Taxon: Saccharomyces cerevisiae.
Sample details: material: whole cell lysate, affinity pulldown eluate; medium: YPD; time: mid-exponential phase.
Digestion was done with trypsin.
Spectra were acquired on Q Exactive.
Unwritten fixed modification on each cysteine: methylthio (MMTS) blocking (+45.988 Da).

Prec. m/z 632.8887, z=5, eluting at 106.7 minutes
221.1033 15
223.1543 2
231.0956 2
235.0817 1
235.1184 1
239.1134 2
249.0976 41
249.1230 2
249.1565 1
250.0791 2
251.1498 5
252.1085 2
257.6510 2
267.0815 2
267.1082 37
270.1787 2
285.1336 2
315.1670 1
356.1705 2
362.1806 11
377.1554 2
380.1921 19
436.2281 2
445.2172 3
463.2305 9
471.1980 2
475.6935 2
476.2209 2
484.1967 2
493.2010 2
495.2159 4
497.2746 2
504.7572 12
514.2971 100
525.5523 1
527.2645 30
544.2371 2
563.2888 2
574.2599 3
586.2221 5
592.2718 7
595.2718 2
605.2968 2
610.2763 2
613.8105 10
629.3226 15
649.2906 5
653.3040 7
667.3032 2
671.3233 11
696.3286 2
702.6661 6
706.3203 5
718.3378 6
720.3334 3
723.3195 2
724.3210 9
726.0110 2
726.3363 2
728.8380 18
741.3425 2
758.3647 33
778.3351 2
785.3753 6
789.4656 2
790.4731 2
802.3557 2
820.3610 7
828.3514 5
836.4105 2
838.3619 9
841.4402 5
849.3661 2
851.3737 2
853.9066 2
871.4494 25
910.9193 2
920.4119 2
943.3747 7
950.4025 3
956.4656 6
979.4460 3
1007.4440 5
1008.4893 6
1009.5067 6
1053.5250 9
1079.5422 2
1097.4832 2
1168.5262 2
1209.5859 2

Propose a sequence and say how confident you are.
EHLTEGGNM(ox)AFHNHLN(deam)DFAHIEDPLER - confident

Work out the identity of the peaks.
514.2971 [y4], 257.6510 [y4^2+], 629.3226 [y5], 315.1670 [y5^2+], 758.3647 [y6], 871.4494 [y7], 436.2281 [y7^2+], 504.7572 [y8^2+], 1079.5422 [y9], 613.8105 [y10^2+], 671.3233 [y11^2+], 728.8380 [y12^2+], 785.3753 [y13^2+], 853.9066 [y14^2+], 910.9193 [y15^2+], 979.4460 [y16^2+], 653.3040 [y16^3+], 726.0110 [y18^3+], 267.1082 [b2], 380.1921 [b3], 610.2763 [b5], 667.3032 [b6], 724.3210 [b7], 838.3619 [b8], 493.2010 [b9^2+], 497.2746 [y4-17], 741.3425 [y6-17], 1209.5859 [y10-17], 605.2968 [y10-17^2+], 249.0976 [b2-18], 362.1806 [b3-18], 463.2305 [b4-18], 592.2718 [b5-18], 649.2906 [b6-18], 706.3203 [b7-18], 820.3610 [b8-18], 484.1967 [b9-18^2+], 239.1134 [a2], 696.3286 [a7], 223.1543 [HL-28 internal], 231.0956 [TE internal], 251.1498 [HL internal], 252.1085 [HN internal], 285.1336 [FH internal], 356.1705 [AFH internal], 471.1980 [DFAH internal], 495.2159 [HIED internal]

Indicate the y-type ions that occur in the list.
y4, y5, y6, y7, y8, y9, y10, y11, y12, y13, y14, y15, y16 and y18.